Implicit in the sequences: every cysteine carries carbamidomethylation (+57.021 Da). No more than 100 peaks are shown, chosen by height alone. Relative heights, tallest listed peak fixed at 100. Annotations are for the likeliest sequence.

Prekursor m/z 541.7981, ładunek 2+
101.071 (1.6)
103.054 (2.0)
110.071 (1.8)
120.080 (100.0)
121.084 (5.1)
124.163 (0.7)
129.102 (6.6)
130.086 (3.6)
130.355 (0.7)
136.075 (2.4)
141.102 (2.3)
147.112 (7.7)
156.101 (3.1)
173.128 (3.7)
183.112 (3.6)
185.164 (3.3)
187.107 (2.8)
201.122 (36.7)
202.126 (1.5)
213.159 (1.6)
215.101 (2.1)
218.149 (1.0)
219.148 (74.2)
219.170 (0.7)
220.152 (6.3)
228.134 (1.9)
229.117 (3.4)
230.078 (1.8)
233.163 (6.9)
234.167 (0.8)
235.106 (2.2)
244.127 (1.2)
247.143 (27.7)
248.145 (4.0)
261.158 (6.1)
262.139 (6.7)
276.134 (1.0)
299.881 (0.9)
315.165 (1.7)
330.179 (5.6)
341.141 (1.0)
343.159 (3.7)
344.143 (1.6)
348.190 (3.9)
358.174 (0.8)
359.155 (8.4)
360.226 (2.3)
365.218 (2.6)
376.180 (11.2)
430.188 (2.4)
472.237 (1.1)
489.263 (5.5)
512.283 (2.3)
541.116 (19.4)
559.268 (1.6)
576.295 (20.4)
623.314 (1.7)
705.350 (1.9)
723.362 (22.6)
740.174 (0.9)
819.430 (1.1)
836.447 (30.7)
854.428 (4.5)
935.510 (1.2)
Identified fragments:
Imm-F: 120.08
a2: 219.15
y7: 836.45
b2: 247.14
y6: 723.36
y1: 147.11
y2: 262.14
y1-H2O: 129.10
a2 13C: 220.15
Imm-F 13C: 121.08
b2 13C: 248.15
y1-NH3: 130.09
internal VI-CO: 185.16
b3: 360.23
y6-H2O: 705.35
internal ADK: 315.17
internal VI: 213.16
y2-H2O: 244.13
y8: 935.51
Top hit: FVIADKFDK (98%)
Calculated mass: 1081.5808 Da; Cleavages seen: 5 of 8; Peptide ends: one end was not made by the enzyme; Stretches of unproven order: A4-F7

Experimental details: Sample origin: Saccharomycopsis capsularis. Cells from sporulation plates (YM agar, 25°C, 24 days) lysed and digested with LysC/trypsin using the Preomics iST kit, with or without iST column fractionation; C18 nanoLC (60 or 180 min) on Q Exactive, data-dependent top-12 HCD. For digestion, trypsin was used. The instrument used was Q Exactive. The peak lists were processed by MaxQuant, which moves fragments of known charge to their 1+ m/z.